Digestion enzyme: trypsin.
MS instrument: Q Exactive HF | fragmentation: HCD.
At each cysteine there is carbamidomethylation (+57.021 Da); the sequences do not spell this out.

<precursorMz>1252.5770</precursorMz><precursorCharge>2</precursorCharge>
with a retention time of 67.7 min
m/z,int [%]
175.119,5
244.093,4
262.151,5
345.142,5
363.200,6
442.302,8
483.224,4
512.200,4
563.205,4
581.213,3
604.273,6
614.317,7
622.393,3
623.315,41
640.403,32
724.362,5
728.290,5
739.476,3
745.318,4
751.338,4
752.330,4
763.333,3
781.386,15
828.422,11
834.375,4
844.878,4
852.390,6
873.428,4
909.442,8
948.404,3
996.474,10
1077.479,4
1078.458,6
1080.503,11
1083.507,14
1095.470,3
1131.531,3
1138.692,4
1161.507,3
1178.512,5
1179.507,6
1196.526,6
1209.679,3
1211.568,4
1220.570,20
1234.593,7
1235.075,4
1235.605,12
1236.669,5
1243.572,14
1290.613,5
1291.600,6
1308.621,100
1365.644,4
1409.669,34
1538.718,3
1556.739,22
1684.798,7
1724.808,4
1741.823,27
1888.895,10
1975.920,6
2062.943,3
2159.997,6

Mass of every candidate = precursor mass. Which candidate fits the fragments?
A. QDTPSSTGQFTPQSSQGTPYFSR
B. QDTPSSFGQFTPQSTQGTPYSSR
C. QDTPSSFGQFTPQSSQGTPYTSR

C.

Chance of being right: 99%
Fragment ions: {"1308.621": "y12", "623.315": "y5", "1409.669": "y13", "1741.823": "y16", "1556.739": "y14", "781.386": "y7", "1083.507": "y10", "1243.572": "p-18^2+", "1080.503": "y20^2+", "996.474": "y9", "1888.895": "y17", "909.442": "y8", "1684.798": "y15", "1975.920": "y18", "1196.526": "b11", "1179.507": "b11-17", "2159.997": "y20", "363.200": "y3", "604.273": "int(PSSFGQ)", "1078.458": "b10-17", "1291.600": "y12-17", "175.119": "y1", "724.362": "y6", "1178.512": "b11-18", "262.151": "y2", "345.142": "b3", "1290.613": "y12-18", "512.200": "b5-17", "244.093": "b2", "1724.808": "y16-17", "1211.568": "y11", "745.318": "b7-18", "1095.470": "b10", "948.404": "b9", "763.333": "b7", "1538.718": "y14-18", "2062.943": "y19"}